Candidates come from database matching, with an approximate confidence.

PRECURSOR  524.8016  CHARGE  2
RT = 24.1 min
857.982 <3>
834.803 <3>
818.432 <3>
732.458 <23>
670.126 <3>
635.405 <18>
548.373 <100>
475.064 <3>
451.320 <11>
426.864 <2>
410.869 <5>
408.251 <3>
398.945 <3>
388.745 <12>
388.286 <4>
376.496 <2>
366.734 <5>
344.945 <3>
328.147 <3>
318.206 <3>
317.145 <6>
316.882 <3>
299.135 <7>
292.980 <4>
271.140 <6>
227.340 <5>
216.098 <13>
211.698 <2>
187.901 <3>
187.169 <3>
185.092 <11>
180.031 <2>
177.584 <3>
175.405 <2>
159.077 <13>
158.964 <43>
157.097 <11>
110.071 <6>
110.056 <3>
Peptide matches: {"TGGTPSPK[TMTpro]": "very high, 99%"}
Formula: C39[13C]7H78N10[15N]2O15; Calculated mass: 1047.5885 Da; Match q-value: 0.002; From protein: Protein bassoon (Bsn, O88778); Position in protein: 429-436
Annotation: y(1)+ = 451.320, y(2)+ = 548.373, y(3)+ = 635.405, y(4)+ = 732.458, y(4)++ = 366.734, b(2)+ = 159.077, b(3)+ = 216.098, b(4)+ = 317.145, y(5)-H2O++ = 408.251, b(4)-H2O+ = 299.135, int PS-CO = 157.097, int PS = 185.092

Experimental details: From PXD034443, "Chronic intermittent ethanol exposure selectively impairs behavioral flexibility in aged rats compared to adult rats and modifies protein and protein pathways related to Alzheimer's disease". Taxonomy: Rattus norvegicus. Proteolysis: trypsin. These spectra were measured on Q Exactive HF.